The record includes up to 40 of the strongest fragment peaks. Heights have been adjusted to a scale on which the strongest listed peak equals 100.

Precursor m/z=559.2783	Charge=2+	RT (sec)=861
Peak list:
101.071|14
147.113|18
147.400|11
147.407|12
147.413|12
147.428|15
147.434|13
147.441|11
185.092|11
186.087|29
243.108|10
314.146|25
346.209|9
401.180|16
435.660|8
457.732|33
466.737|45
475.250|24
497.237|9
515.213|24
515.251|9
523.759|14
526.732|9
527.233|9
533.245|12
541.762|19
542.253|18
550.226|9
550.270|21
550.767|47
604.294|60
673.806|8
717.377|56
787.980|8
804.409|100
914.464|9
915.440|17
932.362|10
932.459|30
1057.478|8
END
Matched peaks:
- 147.113: y1 +K
- 346.209: y3 +AQ
- 475.250: y4 +E
- 604.294: y5 +E
- 717.377: y6 +L
- 804.409: y7 +S
- 932.459: y8 +Q
- 466.737: y8++
- 523.759: y9++ +N
- 186.087: b2 +AN
- 314.146: b3 +Q
- 401.180: b4 +S
- 914.464: y8-H2O
- 915.440: y8-NH3
- 457.732: y8-H2O++
- 515.251: y9-NH3++
- 497.237: b5-NH3
- 550.270: parent-H2O++
- 550.767: parent-NH3++
- 243.108: NQ internal
- 101.071: immonium Q
ID: ANQSLEEAQK, 99%
Mods: none
Share of listed intensity explained: 73%
Precursor neutral mass: 1116.542 Da
Order not fixed by the main ion series: A8-Q9

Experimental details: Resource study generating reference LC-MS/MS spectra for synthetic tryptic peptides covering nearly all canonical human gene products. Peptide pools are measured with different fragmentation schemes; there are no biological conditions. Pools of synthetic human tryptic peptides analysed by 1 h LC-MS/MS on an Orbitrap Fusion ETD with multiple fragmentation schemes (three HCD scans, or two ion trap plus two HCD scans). Sample conditions: run type: standard. Fragmented using HCD. Source: synthetic peptides.